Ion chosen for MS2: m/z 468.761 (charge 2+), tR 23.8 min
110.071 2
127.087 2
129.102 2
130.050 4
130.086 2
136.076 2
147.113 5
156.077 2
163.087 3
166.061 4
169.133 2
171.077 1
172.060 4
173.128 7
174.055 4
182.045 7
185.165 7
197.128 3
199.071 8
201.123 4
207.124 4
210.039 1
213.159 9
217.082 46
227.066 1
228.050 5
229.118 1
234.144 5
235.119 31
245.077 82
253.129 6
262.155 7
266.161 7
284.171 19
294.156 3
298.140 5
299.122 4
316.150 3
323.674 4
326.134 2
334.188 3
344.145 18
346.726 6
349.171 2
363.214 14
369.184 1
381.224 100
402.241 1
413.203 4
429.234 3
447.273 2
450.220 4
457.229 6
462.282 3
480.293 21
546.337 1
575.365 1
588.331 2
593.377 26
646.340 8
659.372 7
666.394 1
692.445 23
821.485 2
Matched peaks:
381.224 → y(3)
245.077 → b(2)
217.082 → a(2)
235.119 → int. PH
593.377 → y(5)
692.445 → y(6)
480.293 → y(4)
284.171 → y(2)
344.145 → b(3)
363.214 → y(3)-H2O
213.159 → int. VL
266.161 → y(2)-H2O
185.165 → int. VL-CO
457.229 → b(4)
346.726 → y(6)++
147.113 → y(1)
207.124 → int. PH-CO
201.123 → int. EV-CO
429.234 → a(4)
197.128 → int. VP
316.150 → a(3)
462.282 → y(4)-H2O
334.188 → int. VPH
130.086 → y(1)-NH3
326.134 → b(3)-H2O
169.133 → int. VP-CO
129.102 → y(1)-H2O
110.071 → imm(H)
821.485 → y(7)
447.273 → int. LVPH
227.066 → b(2)-H2O
402.241 → y(7)-H2O++
229.118 → int. EV
Shortlist: {"DEVLVPHK": 0.99}
Molecular formula: C42H69N11O13 | Stretches of unproven order: none

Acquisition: Sample details: run type: standard. These are HCD spectra. No biological sample was used; the peptides were synthesised.